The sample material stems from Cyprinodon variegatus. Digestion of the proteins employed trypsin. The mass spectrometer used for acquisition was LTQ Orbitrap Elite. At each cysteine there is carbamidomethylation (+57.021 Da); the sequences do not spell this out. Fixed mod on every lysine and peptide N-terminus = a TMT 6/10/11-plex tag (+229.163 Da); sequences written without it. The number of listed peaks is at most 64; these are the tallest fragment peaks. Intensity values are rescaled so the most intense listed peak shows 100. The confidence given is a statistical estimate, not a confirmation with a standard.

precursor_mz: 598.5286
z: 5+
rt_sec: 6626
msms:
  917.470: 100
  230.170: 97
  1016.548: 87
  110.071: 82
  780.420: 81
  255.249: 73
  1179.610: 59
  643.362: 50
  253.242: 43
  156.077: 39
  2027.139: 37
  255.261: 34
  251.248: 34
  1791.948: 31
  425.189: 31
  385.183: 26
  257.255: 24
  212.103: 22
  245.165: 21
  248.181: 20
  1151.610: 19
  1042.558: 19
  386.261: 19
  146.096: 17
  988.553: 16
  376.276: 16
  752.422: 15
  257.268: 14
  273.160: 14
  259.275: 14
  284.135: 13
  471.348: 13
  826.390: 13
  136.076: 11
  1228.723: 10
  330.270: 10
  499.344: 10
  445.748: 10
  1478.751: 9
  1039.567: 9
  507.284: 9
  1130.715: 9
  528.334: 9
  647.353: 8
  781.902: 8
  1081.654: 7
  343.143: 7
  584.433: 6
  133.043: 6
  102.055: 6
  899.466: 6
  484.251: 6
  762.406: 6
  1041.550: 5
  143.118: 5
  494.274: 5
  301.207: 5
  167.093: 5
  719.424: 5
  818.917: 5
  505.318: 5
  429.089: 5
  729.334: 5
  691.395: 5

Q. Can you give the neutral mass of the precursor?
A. 2987.607 Da. Working: subtract the proton mass 1.00728 from the m/z, then multiply by 5.

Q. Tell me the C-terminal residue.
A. It is histidine (H).

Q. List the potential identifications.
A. ALNDHHVYLEGTLLKPNMVTAGH (confidence 99%)

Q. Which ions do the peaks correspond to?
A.
156.077 → y1
284.135 → y3
385.183 → y4
484.251 → y5
729.334 → y7
826.390 → y8
301.207 → b1
528.334 → b3
643.362 → b4
780.420 → b5
917.470 → b6
1016.548 → b7
1179.610 → b8
1478.751 → b11
762.406 → b5-H2O
899.466 → b6-H2O
752.422 → a5
988.553 → a7
1151.610 → a8
212.103 → int PN
343.143 → int PNM
471.348 → int LK
584.433 → int LLK
102.055 → imm E
110.071 → imm H
136.076 → imm Y
230.170 → intact tag

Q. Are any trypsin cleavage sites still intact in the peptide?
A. None present.